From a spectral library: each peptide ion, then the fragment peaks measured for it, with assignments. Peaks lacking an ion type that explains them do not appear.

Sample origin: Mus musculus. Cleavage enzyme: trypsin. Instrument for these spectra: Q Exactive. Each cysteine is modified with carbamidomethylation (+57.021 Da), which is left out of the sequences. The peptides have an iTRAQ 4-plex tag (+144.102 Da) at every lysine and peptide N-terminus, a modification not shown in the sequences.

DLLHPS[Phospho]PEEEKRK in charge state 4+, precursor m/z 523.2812
(110.072 100) [imm. H]  (145.109 10) [whole tag]  (235.119 5) [internal HP]
(260.136 19) [b1]  (291.215 20) [y1]  (312.185 6) [b4++]
(345.225 7) [a2]  (351.748 5) [y3-NH3++]  (360.261 17) [y3++]
(373.221 52) [b2]  (395.223 7) [b6-H3PO4++]  (401.902 8) [y7+++]
(424.781 7) [y4++]  (458.310 22) [a3]  (486.305 62) [b3]
(489.305 8) [y5++]  (553.826 5) [y6++]  (593.840 5) [y7-NH3++]
(595.370 13) [a4]  (602.351 34) [y7++]  (623.364 11) [b4]
(636.861 8) [y8-H3PO4++]  (685.388 5) [y9-H3PO4++]
Certainty: 99%